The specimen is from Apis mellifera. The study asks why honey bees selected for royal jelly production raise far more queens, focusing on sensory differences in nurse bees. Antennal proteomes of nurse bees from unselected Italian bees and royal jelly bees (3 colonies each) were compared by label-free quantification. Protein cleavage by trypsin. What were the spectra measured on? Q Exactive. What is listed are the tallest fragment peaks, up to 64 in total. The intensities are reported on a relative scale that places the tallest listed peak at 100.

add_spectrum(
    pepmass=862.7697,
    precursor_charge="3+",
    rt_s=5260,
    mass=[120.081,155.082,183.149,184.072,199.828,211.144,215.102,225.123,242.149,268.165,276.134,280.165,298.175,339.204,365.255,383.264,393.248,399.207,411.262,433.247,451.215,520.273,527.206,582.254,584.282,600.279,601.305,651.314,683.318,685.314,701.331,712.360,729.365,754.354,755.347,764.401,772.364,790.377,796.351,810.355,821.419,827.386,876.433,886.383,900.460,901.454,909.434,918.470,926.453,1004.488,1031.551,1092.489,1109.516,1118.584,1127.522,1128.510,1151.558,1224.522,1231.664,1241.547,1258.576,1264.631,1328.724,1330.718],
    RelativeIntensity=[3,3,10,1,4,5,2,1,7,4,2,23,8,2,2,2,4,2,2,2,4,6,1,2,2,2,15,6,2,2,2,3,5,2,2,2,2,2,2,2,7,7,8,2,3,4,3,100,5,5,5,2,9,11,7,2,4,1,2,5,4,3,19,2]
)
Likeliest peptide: IQLNNEDVNSMPISIPGLMSNTAK
How sure: 0.99
Mods: none
Calculated monoisotopic mass: 2585.2829 Da
Bonds covered: 15 of 23
Protein: long-chain-fatty-acid--CoA ligase (551837, A0A7M7H593)
Species: Apis mellifera
Observed mass: 2585.287 Da
Residues the ladder does not order: I1-Q2, L3-E6, N9-S10, N21-K24
Marked peaks: 433.247 y4; 520.273 y5; 651.314 y6; 764.401 y7; 821.419 y8; 918.470 y9; 1031.551 y10; 1118.584 y11; 1231.664 y12; 1328.724 y13; 242.149 b2; 712.360 b6; 827.386 b7; 926.453 b8; 1127.522 b10; 1258.576 b11; 900.460 y9-H2O; 901.454 y9-NH3; 225.123 b2-NH3; 810.355 b7-NH3; 909.434 b8-NH3; 1109.516 b10-H2O; 1241.547 b11-NH3; 155.082 int. PG; 183.149 int. PI-CO; 211.144 int. PI; 215.102 int. DV; 268.165 int. IPG; 280.165 int. PIS-H2O; 298.175 int. PIS; 399.207 int. PGLM; 411.262 int. PISI; 600.279 int. PGLMSN